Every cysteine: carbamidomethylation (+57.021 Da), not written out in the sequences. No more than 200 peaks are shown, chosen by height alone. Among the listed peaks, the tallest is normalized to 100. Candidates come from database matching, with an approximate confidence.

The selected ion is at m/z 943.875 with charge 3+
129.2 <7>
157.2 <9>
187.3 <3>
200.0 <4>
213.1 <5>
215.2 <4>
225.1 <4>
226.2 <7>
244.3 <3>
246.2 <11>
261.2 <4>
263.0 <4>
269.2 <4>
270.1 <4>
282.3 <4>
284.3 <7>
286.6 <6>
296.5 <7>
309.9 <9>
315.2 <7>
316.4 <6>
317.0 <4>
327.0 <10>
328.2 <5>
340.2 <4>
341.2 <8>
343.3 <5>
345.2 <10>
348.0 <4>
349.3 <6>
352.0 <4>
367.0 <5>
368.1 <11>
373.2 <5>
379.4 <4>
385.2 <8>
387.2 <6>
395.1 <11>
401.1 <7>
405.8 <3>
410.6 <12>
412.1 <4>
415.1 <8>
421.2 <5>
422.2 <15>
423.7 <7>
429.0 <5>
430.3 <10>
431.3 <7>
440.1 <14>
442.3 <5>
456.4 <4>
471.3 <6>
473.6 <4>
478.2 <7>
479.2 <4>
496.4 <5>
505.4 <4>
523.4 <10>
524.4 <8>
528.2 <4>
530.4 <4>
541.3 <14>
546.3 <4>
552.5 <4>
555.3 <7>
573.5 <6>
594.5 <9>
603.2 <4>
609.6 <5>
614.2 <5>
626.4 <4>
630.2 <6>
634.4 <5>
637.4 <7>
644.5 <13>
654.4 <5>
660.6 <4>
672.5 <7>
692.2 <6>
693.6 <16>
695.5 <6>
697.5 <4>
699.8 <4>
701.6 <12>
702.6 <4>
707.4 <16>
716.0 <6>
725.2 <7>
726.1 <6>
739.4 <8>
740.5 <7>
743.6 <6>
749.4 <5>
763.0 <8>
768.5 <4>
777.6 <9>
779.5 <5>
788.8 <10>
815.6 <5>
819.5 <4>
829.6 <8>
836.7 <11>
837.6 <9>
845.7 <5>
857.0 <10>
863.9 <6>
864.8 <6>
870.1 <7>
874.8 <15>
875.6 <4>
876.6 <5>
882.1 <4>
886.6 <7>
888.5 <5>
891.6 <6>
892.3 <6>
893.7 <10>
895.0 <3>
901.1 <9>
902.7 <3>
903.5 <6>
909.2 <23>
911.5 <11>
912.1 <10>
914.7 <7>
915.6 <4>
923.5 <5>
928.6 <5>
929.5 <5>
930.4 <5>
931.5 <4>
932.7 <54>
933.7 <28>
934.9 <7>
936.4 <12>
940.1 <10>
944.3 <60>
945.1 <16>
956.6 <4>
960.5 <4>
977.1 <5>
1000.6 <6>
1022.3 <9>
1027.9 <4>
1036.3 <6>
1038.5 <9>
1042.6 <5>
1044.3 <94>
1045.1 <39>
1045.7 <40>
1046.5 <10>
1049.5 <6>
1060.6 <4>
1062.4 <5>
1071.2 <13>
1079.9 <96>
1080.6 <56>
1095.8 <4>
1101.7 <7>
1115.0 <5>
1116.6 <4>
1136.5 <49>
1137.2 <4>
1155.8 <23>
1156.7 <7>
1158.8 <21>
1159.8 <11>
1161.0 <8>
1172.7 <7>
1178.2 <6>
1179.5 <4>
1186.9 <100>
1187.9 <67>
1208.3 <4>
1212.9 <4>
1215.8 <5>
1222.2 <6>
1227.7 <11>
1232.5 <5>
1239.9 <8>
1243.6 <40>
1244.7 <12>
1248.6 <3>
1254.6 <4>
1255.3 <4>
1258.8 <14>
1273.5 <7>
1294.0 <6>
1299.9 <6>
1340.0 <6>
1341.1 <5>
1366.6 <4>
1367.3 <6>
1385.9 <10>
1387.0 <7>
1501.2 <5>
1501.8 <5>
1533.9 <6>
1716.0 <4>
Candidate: VGSTLTIAPYVVKDKVIIGSSGAELGVR 0.99
Formula: C127H217N33O39 | Theoretical neutral mass: 2828.6011 Da
Marked peaks: 157.2 (b2), 244.3 (b3), 345.2 (b4), 395.1 (y8^2+), 430.3 (a5), 523.4 (y11^2+), 541.3 (b6-H2O), 573.5 (y5), 644.5 (y6), 672.5 (b7), 693.6 (y14^2+), 701.6 (y7), 702.6 (y7 13C), 743.6 (b8), 836.7 (b16^2+), 932.7 (y10), 933.7 (y10 13C), 1044.3 (y20^2+), 1045.7 (y11), 1046.5 (y11 13C), 1079.9 (y21^2+), 1136.5 (y22^2+), 1158.8 (y12), 1159.8 (y12 13C), 1186.9 (y23^2+), 1243.6 (y24^2+), 1385.9 (y14), 1387.0 (y14 13C)

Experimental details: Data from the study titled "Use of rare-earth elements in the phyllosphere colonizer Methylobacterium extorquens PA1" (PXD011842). The origin of the sample is Methylorubrum extorquens PA1. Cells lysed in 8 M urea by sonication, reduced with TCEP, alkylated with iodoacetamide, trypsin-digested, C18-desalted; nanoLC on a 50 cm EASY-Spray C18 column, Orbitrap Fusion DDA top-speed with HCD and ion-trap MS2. Sample conditions: strain: PA1; material: bacterial cells. Digestion protease: trypsin. Tandem mass spectra were obtained on Orbitrap Fusion by means of HCD fragmentation. The fragment scans are low resolution (about ±0.5 m/z).